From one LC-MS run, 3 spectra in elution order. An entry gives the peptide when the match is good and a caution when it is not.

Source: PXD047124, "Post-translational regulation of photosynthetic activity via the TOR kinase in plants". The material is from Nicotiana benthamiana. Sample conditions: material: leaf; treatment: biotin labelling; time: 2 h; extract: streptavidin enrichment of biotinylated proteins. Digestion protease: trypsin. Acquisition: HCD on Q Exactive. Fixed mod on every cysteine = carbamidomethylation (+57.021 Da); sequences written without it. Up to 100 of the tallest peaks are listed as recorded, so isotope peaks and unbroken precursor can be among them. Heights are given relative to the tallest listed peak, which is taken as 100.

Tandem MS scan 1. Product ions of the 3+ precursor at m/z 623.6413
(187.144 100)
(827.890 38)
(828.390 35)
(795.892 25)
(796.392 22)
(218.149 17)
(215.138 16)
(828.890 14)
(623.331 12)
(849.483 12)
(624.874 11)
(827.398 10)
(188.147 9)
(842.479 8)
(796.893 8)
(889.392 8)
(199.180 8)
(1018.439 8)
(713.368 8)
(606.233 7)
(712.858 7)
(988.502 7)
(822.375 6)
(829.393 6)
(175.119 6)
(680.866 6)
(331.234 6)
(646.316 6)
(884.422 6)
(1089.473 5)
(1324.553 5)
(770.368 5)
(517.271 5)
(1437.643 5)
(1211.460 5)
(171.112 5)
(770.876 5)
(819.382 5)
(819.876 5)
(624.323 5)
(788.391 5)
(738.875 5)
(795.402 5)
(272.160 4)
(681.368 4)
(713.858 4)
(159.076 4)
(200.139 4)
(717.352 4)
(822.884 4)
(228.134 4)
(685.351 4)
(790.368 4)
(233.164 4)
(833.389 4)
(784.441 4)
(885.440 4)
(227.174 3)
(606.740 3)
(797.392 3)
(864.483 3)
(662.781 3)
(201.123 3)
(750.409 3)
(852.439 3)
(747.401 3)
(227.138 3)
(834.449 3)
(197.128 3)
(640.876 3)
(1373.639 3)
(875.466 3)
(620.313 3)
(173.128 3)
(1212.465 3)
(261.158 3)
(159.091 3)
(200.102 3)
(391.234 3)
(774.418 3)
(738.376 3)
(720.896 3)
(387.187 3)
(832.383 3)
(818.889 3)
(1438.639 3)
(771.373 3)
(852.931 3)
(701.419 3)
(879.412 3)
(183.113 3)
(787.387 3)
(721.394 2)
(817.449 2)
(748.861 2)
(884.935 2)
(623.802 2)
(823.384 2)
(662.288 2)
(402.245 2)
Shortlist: {"TLN(deam)DM(ox)RQEYEQLIAK": 0.85, "TLNDM(ox)RQ(deam)EYEQLIAK": 0.05}
The fragments leave the site open.
Calculated mass: 1867.8986 Da | Bond coverage: 7 of 14
Ions assigned under the best match: 187.144 a(2) | 827.890 y(13)²⁺ | 828.390 y(13)²⁺ M+1 | 795.892 y(13)-CH4SO²⁺ | 796.392 y(13)-CH4SO²⁺ M+1 | 218.149 y(2) | 215.138 b(2) | 828.890 y(13)²⁺ M+2 | 188.147 a(2) M+1 | 796.893 y(13)-CH4SO²⁺ M+2 | 712.858 y(11)²⁺ | 829.393 y(13)²⁺ M+3 | 680.866 y(11)-CH4SO²⁺ | 331.234 y(3) | 770.368 y(12)²⁺ | 770.876 y(12)²⁺ M+1 | 819.382 y(13)-NH3²⁺ | 819.876 y(13)-NH3²⁺ M+1 | 738.875 y(12)-CH4SO²⁺ M+1 | 681.368 y(11)-CH4SO²⁺ M+1 | 200.139 y(2)-H2O | 797.392 y(13)-CH4SO²⁺ M+3 | 864.483 y(7) | 201.123 y(2)-NH3 | 197.128 b(2)-H2O | 738.376 y(12)-CH4SO²⁺ | 818.889 y(13)-H2O²⁺ | 771.373 y(12)²⁺ M+2 | 701.419 y(6)

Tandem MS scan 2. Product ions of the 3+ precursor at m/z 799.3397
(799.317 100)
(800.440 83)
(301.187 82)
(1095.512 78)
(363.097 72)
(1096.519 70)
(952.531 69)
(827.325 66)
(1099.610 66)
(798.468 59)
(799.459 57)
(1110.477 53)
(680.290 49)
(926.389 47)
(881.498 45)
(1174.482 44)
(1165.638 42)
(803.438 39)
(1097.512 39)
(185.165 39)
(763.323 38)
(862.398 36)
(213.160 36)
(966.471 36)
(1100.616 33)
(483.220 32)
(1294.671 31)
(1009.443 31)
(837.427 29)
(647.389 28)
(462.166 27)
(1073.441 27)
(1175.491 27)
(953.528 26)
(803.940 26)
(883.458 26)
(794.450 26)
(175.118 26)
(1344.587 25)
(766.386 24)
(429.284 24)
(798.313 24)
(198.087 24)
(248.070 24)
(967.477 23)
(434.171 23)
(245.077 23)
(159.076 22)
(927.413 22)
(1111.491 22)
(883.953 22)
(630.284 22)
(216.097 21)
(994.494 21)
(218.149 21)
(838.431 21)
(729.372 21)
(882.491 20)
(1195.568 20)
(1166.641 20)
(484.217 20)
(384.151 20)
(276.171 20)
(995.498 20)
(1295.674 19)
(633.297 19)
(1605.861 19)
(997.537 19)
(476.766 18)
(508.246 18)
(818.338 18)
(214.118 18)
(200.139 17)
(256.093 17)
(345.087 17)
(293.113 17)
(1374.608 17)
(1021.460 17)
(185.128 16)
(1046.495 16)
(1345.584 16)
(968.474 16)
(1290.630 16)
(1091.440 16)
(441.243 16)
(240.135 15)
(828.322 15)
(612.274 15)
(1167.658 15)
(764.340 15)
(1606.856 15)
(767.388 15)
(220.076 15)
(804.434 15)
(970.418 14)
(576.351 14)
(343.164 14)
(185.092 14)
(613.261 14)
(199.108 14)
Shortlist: {"CSDVSSTVDASLTM(ox)VMGDDM(diox)VK": 0.20, "CSDVSSTVDASLTMVM(diox)GDDM(ox)VK": 0.10, "CSDVSSTVDASLTM(ox)VM(diox)GDDMVK": 0.10}
The fragments leave the site open.
Ions assigned under the best match: 363.097 b(3) | 827.325 y(7) | 1110.477 y(10)-CH4SO | 926.389 y(8) | 1174.482 y(10) | 462.166 b(4) | 1073.441 y(9) | 1175.491 y(10) M+1 | 248.070 b(2) | 434.171 a(4) | 818.338 b(8)-H2O | 345.087 b(3)-H2O | 1374.608 y(12) | 1091.440 b(11)-H2O | 828.322 y(7) M+1 | 220.076 a(2)

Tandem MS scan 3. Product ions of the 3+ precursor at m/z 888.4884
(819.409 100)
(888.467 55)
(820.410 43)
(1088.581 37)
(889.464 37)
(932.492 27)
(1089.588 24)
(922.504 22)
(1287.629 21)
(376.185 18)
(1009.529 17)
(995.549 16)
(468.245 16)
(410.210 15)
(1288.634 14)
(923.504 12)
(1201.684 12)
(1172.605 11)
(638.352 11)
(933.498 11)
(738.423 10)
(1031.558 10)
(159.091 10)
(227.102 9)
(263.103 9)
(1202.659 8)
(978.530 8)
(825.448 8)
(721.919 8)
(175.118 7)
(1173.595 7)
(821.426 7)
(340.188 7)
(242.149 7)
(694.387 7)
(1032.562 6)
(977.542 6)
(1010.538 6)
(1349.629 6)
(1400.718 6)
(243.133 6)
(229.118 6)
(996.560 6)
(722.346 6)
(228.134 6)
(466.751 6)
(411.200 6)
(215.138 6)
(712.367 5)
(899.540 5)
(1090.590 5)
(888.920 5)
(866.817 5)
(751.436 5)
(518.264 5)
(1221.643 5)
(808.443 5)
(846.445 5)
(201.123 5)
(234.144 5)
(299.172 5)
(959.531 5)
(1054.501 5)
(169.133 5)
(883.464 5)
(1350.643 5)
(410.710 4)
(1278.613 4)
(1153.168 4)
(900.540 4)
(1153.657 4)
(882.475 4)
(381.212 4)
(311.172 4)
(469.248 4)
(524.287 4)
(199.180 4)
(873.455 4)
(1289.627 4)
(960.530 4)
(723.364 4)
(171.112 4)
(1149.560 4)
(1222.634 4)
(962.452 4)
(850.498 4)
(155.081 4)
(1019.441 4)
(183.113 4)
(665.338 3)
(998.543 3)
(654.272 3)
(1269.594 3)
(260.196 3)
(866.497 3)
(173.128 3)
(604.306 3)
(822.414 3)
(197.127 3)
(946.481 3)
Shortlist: {"ISTPNAQLGLPELQLGVLPGFGGTQR": 0.75}
Ions assigned: 819.409 y(8) | 820.410 y(8) M+1 | 1088.581 y(11) | 932.492 y(9) | 1089.588 y(11) M+1 | 995.549 b(10) | 468.245 int PELQ | 410.210 y(8)²⁺ | 1201.684 y(12) | 638.352 int PELQLG | 933.498 y(9) M+1 | 1031.558 y(10) | 227.102 int PE | 978.530 b(10)-NH3 | 825.448 b(8) | 721.919 y(14)²⁺ | 175.118 y(1) | 340.188 int LPE | 242.149 int QL | 1032.562 y(10) M+1 | 977.542 b(10)-H2O | 243.133 int EL | 996.560 b(10) M+1 | 722.346 y(7) | 466.751 y(9)²⁺ | 411.200 int PNAQ | 215.138 int EL-CO | 712.367 b(7) | 1090.590 y(11) M+2 | 518.264 y(5) | 1221.643 b(12) | 201.123 b(2) | 299.172 int QLG | 410.710 y(8)²⁺ M+1 | 882.475 b(9) | 381.212 b(4)-H2O | 469.248 int PELQ M+1 | 171.112 int LG | 155.081 int PG | 183.113 b(2)-H2O | 665.338 y(6) | 173.128 a(2)